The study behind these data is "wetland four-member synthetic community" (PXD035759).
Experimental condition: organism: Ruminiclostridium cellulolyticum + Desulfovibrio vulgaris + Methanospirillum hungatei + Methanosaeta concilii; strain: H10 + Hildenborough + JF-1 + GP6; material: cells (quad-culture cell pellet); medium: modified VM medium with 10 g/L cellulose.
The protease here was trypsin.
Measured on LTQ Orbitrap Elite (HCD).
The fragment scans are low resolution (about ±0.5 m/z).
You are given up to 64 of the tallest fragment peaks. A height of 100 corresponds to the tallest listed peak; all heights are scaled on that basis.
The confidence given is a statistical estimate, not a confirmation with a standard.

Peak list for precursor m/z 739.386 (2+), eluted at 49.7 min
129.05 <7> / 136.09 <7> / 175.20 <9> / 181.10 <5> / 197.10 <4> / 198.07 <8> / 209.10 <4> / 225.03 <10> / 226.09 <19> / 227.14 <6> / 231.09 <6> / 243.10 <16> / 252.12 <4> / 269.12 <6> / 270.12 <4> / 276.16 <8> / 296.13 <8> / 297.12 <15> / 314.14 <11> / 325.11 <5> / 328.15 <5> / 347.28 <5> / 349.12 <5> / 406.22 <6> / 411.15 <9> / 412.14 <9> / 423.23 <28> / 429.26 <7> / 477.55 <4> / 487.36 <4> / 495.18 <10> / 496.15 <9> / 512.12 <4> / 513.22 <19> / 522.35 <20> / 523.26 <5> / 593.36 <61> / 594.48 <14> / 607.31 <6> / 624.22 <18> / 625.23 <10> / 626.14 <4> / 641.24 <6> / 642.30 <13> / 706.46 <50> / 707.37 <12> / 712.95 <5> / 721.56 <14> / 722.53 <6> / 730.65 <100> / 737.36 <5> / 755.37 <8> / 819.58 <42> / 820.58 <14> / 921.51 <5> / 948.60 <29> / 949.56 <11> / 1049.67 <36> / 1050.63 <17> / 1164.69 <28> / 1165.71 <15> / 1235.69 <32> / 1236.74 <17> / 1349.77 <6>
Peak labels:
175.20  y1 +R
276.16  y2 +T
423.23  y3 +F
522.35  y4 +V
593.36  y5 +A
706.46  y6 +I
819.58  y7 +L
948.60  y8 +E
1049.67  y9 +T
1164.69  y10 +D
1235.69  y11 +A
1349.77  y12 +N
243.10  b2 +QN
314.14  b3 +A
429.26  b4 +D
406.22  y3-NH3
225.03  b2-H2O
226.09  b2-NH3
296.13  b3-H2O
297.12  b3-NH3
411.15  b4-H2O
412.14  b4-NH3
512.12  b5-H2O
513.22  b5-NH3
641.24  b6-H2O
642.30  b6-NH3
755.37  b7-NH3
730.65  p-H2O++
523.26  y4 iso1
594.48  y5 iso1
707.37  y6 iso1
820.58  y7 iso1
949.56  y8 iso1
1050.63  y9 iso1
1165.71  y10 iso1
1236.74  y11 iso1
Leading candidate: QNADTELIAVFTR, probability 99%
Molecular formula: C64H104N18O22 | Calculated monoisotopic mass: 1476.7573 Da | Intensity explained: 80% | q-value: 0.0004 | Source protein: Meso-diaminopimelate D-dehydrogenase (Ccel_2533, B8I696) | Organism: Ruminiclostridium cellulolyticum